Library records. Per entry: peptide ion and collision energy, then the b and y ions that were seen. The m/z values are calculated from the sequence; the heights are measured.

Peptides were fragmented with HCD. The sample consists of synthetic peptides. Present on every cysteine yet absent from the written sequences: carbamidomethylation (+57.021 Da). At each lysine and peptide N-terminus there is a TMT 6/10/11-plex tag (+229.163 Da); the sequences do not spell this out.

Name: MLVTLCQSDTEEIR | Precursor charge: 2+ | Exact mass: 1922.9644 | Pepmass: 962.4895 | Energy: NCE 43
idx	m/z	rel. int.	Ion
1	361.211	999	b1
2	474.295	649	b2
3	175.119	519	y1
4	288.203	500	y2
5	647.336	430	y5
6	573.363	360	b3
7	674.411	310	b4
8	417.246	130	y3
9	787.495	100	b5
10	947.526	60	b6
11	849.395	50	y7
12	546.288	40	y4
13	762.363	40	y6
14	1351.616	40	y11
15	977.453	30	y8
16	1137.484	30	y9
17	1450.684	30	y12
18	1250.568	20	y10
19	1563.768	20	y13

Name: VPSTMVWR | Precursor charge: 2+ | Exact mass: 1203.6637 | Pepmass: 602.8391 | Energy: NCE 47
idx	m/z	rel. int.	Ion
1	175.119	999	y1
2	329.239	929	b1
3	614.371	400	b4
4	876.440	340	y7
5	361.198	240	y2
6	745.412	170	b5
7	513.323	120	b3
8	779.387	80	y6
9	460.267	70	y3
10	591.307	70	y4
11	692.355	40	y5

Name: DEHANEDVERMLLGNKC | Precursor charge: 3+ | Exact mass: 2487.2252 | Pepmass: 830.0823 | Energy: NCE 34
idx	m/z	rel. int.	Ion
1	345.197	999	b1
2	724.899	736	y10(2+)
3	474.240	526	b2
4	520.728	526	b7(2+)
5	707.371	526	y4
6	179.048	473	y1
7	1040.448	421	b7
8	820.455	315	y5
9	1008.004	263	y15(2+)
10	610.844	210	y8(2+)
11	682.336	210	b4
12	712.834	210	b10(2+)
13	1064.579	210	y7
14	1072.525	210	y16(2+)
15	463.214	158	b6(2+)
16	536.306	158	y2
17	782.413	158	y11(2+)
18	939.474	158	y14(2+)
19	398.693	105	b5(2+)
20	570.262	105	b8(2+)
21	634.783	105	b9(2+)
22	650.349	105	y3
23	925.421	105	b6
24	933.539	105	y6
25	846.934	53	y12(2+)
26	891.438	53	b13(2+)
27	1139.517	53	b8